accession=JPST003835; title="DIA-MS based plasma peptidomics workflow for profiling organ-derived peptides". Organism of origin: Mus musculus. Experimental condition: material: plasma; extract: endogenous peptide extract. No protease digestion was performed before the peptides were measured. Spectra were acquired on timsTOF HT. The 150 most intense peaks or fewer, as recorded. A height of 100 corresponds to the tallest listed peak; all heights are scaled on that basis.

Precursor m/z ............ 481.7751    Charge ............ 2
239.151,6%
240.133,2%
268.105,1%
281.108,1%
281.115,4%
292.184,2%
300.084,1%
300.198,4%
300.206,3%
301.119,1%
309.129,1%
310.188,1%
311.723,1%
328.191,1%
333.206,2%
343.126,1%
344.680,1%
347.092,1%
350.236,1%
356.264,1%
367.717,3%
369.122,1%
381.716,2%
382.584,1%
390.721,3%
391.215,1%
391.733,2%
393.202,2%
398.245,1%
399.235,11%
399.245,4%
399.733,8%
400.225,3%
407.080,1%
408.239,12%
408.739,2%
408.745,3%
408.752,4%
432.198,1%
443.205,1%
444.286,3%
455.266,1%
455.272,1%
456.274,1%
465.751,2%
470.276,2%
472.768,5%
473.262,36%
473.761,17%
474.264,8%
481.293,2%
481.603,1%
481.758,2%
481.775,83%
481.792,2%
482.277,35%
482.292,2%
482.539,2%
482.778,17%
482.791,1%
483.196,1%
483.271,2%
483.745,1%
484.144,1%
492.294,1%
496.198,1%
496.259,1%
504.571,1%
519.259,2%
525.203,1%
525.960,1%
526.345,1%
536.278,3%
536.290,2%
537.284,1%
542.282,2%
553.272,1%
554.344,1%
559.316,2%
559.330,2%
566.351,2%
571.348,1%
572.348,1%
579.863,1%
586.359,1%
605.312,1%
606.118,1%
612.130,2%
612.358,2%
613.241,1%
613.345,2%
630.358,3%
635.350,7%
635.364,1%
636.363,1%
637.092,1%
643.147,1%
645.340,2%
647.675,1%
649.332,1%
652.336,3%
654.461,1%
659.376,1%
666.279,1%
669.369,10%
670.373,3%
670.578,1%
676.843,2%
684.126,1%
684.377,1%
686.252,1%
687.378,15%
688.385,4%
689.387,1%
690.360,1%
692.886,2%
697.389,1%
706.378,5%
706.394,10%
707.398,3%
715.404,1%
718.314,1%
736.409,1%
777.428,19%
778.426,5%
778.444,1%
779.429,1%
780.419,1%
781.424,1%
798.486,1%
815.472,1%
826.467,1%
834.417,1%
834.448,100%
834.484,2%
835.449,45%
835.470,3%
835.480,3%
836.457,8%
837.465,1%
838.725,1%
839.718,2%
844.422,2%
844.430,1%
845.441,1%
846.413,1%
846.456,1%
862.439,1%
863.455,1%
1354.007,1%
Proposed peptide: KGAAVRVDF
Probability: 99%
Other possibilities: none
Mods: none; Chemical formula: C43H71N13O12; Explained intensity: 67%; From protein: UDP-glucuronosyltransferase (Ugt2b1, Q8R084); Protein positions: 410-418; Taxon: Mus musculus; Neutral mass: 961.536 Da; Residues whose order the peaks leave open: none
Ions assigned:
  239.151 b3-H2O
  240.133 b3-NH3
  281.115 y2
  292.184 b6^2
  310.188 b4-H2O
  333.206 b7-NH3^2
  390.721 b8-NH3^2
  399.235 b8^2
  399.733 b8^2 M+1
  470.276 int. VRVD
  472.768 p-H2O^2
  473.262 p-NH3^2
  473.761 p-NH3^2 M+1
  474.264 p-NH3^2 M+2
  481.775 p^2
  482.277 p^2 M+1
  482.778 p^2 M+2
  519.259 y4-NH3
  536.278 y4
  537.284 y4 M+1
  566.351 b6-NH3
  635.350 y5
  706.394 y6
  707.398 y6 M+1
  777.428 y7
  778.426 y7 M+1
  779.429 y7 M+2
  834.448 y8
  835.449 y8 M+1
  836.457 y8 M+2
  837.465 y8 M+3